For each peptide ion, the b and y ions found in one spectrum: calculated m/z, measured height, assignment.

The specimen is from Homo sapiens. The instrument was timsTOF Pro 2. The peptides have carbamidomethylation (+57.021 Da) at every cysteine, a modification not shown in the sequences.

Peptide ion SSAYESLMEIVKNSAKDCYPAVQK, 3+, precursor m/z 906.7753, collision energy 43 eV
246.108 [558] b3, 409.172 [599] b4,
542.330 [500] y5, 625.246 [516] b6,
705.393 [716] y6, 860.956 [291] y15^2,
865.424 [475] y7, 925.477 [999] y16^2,
980.451 [575] y8, 990.998 [858] y17^2,
998.414 [558] b9, 1007.466 [283] b18^2,
1047.540 [391] y18^2, 1091.056 [458] y19^2,
1155.577 [682] y20^2, 1173.043 [616] b21^2,
1210.566 [166] b11, 1222.577 [924] b22^2,
1272.627 [466] y22^2

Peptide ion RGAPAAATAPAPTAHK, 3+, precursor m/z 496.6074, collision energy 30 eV
262.651 [336] b6^2, 284.172 [413] y2,
355.209 [201] y3, 361.203 [262] y7^2,
382.220 [204] b4, 453.257 [470] b5,
456.257 [189] y4, 524.294 [420] b6,
553.309 [378] y5, 567.307 [216] b13^2,
595.331 [231] b7, 624.346 [255] y6,
696.379 [185] b8, 721.399 [999] y7,
767.416 [212] b9, 792.436 [177] y8,
893.484 [270] y9, 935.506 [320] b11

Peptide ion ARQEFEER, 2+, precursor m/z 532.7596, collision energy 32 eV
228.146 [333] b2, 304.162 [999] y2,
433.204 [394] y3, 485.247 [442] b4,
580.273 [496] y4, 632.315 [428] b5,
709.315 [326] y5, 761.358 [421] b6,
837.374 [68] y6

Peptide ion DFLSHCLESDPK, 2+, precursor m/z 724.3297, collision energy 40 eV
244.166 [559] y2, 263.103 [371] b2,
446.225 [371] y4, 575.267 [205] y5,
600.278 [320] b5, 760.308 [268] b6,
848.382 [999] y7, 873.392 [320] b7,
985.441 [388] y8, 1002.435 [308] b8,
1072.473 [571] y9, 1089.467 [51] b9,
1185.557 [303] y10, 1204.494 [205] b10

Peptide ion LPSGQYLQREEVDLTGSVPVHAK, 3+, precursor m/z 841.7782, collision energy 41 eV
218.150 [457] y2, 355.198 [457] b4,
355.209 [790] y3, 454.277 [385] y4,
551.330 [411] y5, 611.843 [470] y12^2,
650.398 [59] y6, 651.328 [268] b11^2,
700.862 [411] b12^2, 737.430 [522] y7,
758.376 [620] b13^2, 759.404 [379] b7,
794.452 [548] y8, 814.918 [999] b14^2,
818.936 [542] y15^2, 865.441 [581] b15^2,
887.462 [659] b8, 895.500 [464] y9,
939.508 [536] y17^2, 987.002 [411] b18^2,
1008.584 [274] y10, 1085.069 [575] y19^2,
1113.579 [372] y20^2, 1123.611 [327] y11,
1157.095 [300] y21^2, 1205.622 [268] y22^2,
1515.744 [503] b13